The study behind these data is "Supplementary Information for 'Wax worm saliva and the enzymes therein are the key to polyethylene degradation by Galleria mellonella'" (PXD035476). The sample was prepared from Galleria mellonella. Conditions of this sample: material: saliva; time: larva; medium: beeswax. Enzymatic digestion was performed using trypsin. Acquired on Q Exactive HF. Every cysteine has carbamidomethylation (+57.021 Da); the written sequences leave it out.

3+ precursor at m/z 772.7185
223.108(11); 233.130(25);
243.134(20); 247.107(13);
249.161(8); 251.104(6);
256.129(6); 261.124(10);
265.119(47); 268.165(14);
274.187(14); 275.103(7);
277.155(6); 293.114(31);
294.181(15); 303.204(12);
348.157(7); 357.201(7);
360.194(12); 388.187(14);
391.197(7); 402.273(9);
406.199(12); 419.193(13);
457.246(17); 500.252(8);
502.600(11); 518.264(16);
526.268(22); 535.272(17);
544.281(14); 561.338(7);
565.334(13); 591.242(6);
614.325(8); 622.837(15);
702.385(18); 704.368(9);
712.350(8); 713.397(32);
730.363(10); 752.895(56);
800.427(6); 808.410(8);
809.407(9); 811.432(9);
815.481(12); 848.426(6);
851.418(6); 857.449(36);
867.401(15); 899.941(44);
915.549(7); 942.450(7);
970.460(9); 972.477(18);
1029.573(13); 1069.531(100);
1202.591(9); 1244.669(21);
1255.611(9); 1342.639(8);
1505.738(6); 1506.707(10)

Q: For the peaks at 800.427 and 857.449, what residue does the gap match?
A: The two peaks differ by 57.022; this matches glycine (G), residue mass 57.021.

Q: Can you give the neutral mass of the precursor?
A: 2315.134 Da, obtained as 3 × (m/z − 1.00728).

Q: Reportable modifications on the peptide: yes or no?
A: No.

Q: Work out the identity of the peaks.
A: y2 +RV at 274.19, y6 at 713.40, y6(2+) at 357.20, y7 +S at 800.43, y8 +G at 857.45, y9 +D at 972.48, y10 +P at 1069.53, y10(2+) at 535.27, y11 +W at 1255.61, y12 +S at 1342.64, y15(2+) +PVY at 851.42, y16(2+) +P at 899.94, b2 +YS at 251.10, b3 +P at 348.16, b4 +A at 419.19, b5 +V at 518.26, b8 +PPV at 811.43, y10-H2O(2+) at 526.27, b5-H2O at 500.25, a2 at 223.11, a4 at 391.20, int SPA at 256.13, int PAV at 268.17, int VPP at 294.18, int PVY at 360.19, int PPVY at 457.25, int PPVYS at 544.28, int PAVPPV at 561.34, int PPVYSW at 730.36

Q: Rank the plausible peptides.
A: YSPAVPPVYSWPDGSPQVDRV (secure, 99%)

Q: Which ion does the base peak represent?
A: The peak at m/z 1069.531 is the ion y10, which here means the last 10 residues (PDGSPQVDRV), charge 1+.